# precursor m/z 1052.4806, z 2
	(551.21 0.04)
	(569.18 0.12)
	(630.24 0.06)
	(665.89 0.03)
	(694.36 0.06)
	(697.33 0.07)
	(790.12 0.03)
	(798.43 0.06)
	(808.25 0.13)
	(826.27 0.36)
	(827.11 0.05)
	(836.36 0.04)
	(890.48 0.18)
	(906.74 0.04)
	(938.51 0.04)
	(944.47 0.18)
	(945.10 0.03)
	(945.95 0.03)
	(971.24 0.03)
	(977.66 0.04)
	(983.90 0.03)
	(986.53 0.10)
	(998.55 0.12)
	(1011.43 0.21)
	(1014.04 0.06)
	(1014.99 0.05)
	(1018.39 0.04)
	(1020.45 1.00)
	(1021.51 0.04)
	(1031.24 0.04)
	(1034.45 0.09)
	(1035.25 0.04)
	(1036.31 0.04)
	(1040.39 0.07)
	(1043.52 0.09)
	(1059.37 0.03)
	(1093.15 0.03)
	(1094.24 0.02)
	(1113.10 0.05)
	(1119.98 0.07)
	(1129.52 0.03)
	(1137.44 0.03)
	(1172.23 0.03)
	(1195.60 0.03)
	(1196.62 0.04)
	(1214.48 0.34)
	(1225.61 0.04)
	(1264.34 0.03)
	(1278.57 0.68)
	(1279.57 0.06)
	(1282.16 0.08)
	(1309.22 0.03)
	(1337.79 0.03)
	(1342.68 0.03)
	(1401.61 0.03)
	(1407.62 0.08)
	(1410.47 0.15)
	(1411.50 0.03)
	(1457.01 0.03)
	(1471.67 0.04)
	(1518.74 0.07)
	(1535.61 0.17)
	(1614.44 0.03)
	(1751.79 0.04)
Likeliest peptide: HSQTDQEPMC[Carbamidomethyl]PVGM[Oxidation]NK[TMT6plex]
Est. probability: 98%
Mods: carbamidomethylation on C10, oxidation on M14 and a TMT 6/10/11-plex tag on K16
Mass error: +3.8 ppm
Matched intensity: 48%
Backbone bonds with an ion: 7 of 15
From protein: Collagen alpha-2(IV) chain (COL4A2, P08572)
Protein positions: 1495-1510
Neutral mass: 2102.947 Da
Order taken from the database: S2-Q3, T4-D5, P8-C10, P11-V12, G13-K16
What each peak is:
* 551.21 = b5-H2O
* 569.18 = b5
* 694.36 = y4
* 697.33 = b6
* 798.43 = a7
* 808.25 = b7-H2O
* 826.27 = b7
* 827.11 = b7 iso1
* 890.48 = y6
* 983.90 = y15(2+)
* 1036.31 = b9-H2O
* 1043.52 = parent-H2O(2+)
* 1214.48 = b10
* 1278.57 = y9
* 1279.57 = y9 iso1
* 1407.62 = y10
* 1410.47 = b12
* 1411.50 = b12 iso1
* 1518.74 = y11-NH3
* 1535.61 = y11
* 1751.79 = y13

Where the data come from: The sample is from Homo sapiens. Enzyme used for proteolysis: trypsin. Run on Orbitrap Fusion, fragmented with CID. Fragments were measured at unit resolution, so match them within 0.5 m/z.